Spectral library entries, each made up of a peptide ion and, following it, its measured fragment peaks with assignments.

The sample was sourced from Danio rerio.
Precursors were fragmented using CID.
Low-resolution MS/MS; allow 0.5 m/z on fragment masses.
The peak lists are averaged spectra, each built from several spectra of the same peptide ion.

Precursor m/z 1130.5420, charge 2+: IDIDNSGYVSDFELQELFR
385.20|0.229
435.40|0.137 [y3]
564.40|0.491 [y4]
618.20|0.465
675.40|0.211 [y5-NH3]
692.40|0.228 [y5]
693.40|0.218
805.40|0.384 [y6]
829.40|0.241
845.40|0.122 [y14 2+]
860.80|0.139
864.20|0.229
923.40|0.192
934.40|0.322 [y7]
935.60|0.255
943.60|0.168
960.00|0.394 [y16 2+]
960.40|0.269
961.60|0.134
1081.20|0.215
1081.60|0.335 [y8]
1082.60|0.120 [y8 13C]
1102.40|0.560
1107.60|0.239
1121.40|0.805
1122.00|0.808 [p-H2O 2+]
1122.40|0.139
1122.80|0.342
1179.60|0.302 [b11]
1180.60|0.246 [b11 13C]
1182.00|0.179
1196.80|0.291 [y9]
1197.60|0.284
1209.20|0.137
1283.80|1.000 [y10]
1284.80|0.899 [y10 13C]
1285.60|0.579
1326.60|0.191 [b12]
1382.80|0.623 [y11]
1383.60|0.281
1385.00|0.114
1385.60|0.118
1438.80|0.170 [b13-NH3]
1455.60|0.200 [b13]
1492.80|0.198
1500.80|0.216
1501.20|0.764
1502.00|0.552
1502.80|0.210
1545.80|0.222 [y12]
1547.00|0.165 [y12 13C]
1551.80|0.172 [b14-NH3]
1557.40|0.239
1557.80|0.634
1559.80|0.149
1602.80|0.271 [y13]
1603.80|0.322 [y13 13C]
1605.80|0.264
1681.80|0.133
1696.80|0.155 [b15]
1697.80|0.247
1923.00|0.137
1939.80|0.123
2086.60|0.134
Probability correct: 99%

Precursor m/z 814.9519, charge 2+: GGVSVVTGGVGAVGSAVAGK
275.20|0.178 [y3]
532.40|0.401 [y6]
573.60|0.151
589.40|0.617 [y7]
590.40|0.269 [y7 13C]
657.40|0.248 [b8]
688.60|0.333 [y8]
689.40|0.486
696.40|0.182 [b9-H2O]
735.40|0.293
744.40|0.151
756.00|0.161
756.80|0.323
759.40|0.360
759.80|0.530 [y9]
760.40|0.209
763.40|0.195
765.20|0.226
778.80|0.223
779.40|0.210
780.60|0.167
793.20|0.258
795.60|1.000 [b10-H2O]
796.00|0.185
796.40|0.225
797.00|0.276
798.60|0.312
803.40|0.233
804.20|0.190
805.00|0.243
806.00|0.773 [p-H2O 2+]
806.40|0.442
806.80|0.380
807.40|0.355
808.40|0.454
852.40|0.312
857.80|0.162
873.00|0.217
920.60|0.345
941.60|0.370 [b12]
942.60|0.150 [b12 13C]
972.80|0.184 [y12]
975.40|0.194
981.40|0.199
1008.20|0.172
1023.60|0.212
1029.60|0.680 [y13]
1034.00|0.215
1040.80|0.439 [b13]
1061.40|0.165
1074.60|0.179
1097.60|0.174 [b14]
1098.80|0.257
1100.60|0.172
1130.80|0.432 [y14]
1131.80|0.242 [y14 13C]
1132.80|0.152
1229.80|0.353 [y15]
1336.80|0.185 [b17-H2O]
1355.00|0.438 [b17]
1356.20|0.151 [b17 13C]
1357.00|0.178
1425.80|0.266 [b18]
1426.60|0.164
Probability correct: 99%

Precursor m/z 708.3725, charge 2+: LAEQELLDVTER
304.00|0.110 [y2]
369.20|0.071
405.20|0.593 [y3]
406.20|0.140 [y3 13C]
442.20|0.079 [b4]
467.20|0.072
482.20|0.137
483.20|0.066
504.20|0.317 [y4]
505.20|0.093 [y4 13C]
543.20|0.067 [a5]
571.20|0.135 [b5]
594.80|0.094
595.40|0.096
596.40|0.072
616.20|0.084 [y10 2+]
616.80|0.065
619.40|1.000 [y5]
620.20|0.305
621.40|0.084
642.80|0.071 [y11-H2O 2+]
651.40|0.077
652.40|0.067
666.40|0.080 [b6-H2O]
667.40|0.074
668.40|0.075
671.20|0.071
681.80|0.071
684.40|0.255 [b6]
685.40|0.101 [b6 13C]
686.40|0.080
690.80|0.073
691.40|0.071
696.80|0.182
697.40|0.228
697.80|0.119
698.40|0.108
698.80|0.113
699.40|0.278 [p-H2O 2+]
699.80|0.247
700.40|0.179
700.80|0.147
731.60|0.225
732.40|0.641 [y6]
733.40|0.258 [y6 13C]
734.40|0.084
779.60|0.072
780.40|0.096 [b7-NH3]
797.40|0.334 [b7]
798.40|0.142 [b7 13C]
845.40|0.365 [y7]
846.40|0.198 [y7 13C]
847.40|0.077
883.20|0.073
912.40|0.139 [b8]
913.60|0.072 [b8 13C]
974.40|0.172 [y8]
975.40|0.130 [y8 13C]
976.40|0.077
1011.60|0.247 [b9]
1012.60|0.137 [b9 13C]
1094.60|0.067 [b10-H2O]
1102.60|0.096 [y9]
1112.60|0.066 [b10]
Probability correct: 99%

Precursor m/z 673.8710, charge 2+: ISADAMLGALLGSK
291.20|0.162 [y3]
404.20|0.193 [y4]
458.20|0.193 [b5]
500.20|0.170
517.40|0.163 [y5]
518.40|0.157
571.20|0.220 [b6-H2O]
571.80|0.143
572.20|0.148
588.40|0.216 [y6]
589.40|0.226 [b6]
590.00|0.129
590.40|0.132
627.60|0.140
628.40|0.179 [y7-NH3]
629.40|0.133
634.20|0.118
639.60|0.115
645.40|1.000 [y7]
646.40|0.321 [y7 13C]
648.40|0.148
649.80|0.139
652.00|0.142
654.40|0.149
657.40|0.144
659.80|0.117
660.40|0.199
661.40|0.225
662.40|0.121
663.20|0.160
663.80|0.262
664.60|0.299
665.00|0.372 [p-H2O 2+]
665.40|0.271
666.00|0.394
666.40|0.300
667.40|0.244
668.40|0.183
669.20|0.229
684.40|0.163 [b7-H2O]
685.40|0.114
702.40|0.232 [b7]
703.60|0.194
727.40|0.170
729.60|0.122
732.00|0.121
758.40|0.391 [y8]
759.60|0.221 [y8 13C]
760.60|0.122
773.40|0.164
803.80|0.138
814.40|0.117
817.60|0.135
849.80|0.123
889.60|0.189 [y9]
890.20|0.209
890.60|0.171
924.80|0.116
943.40|0.174 [b10]
960.60|0.117 [y10]
1038.60|0.123 [b11-H2O]
1057.80|0.124
1075.80|0.129 [y11]
1148.60|0.171
Probability correct: 99%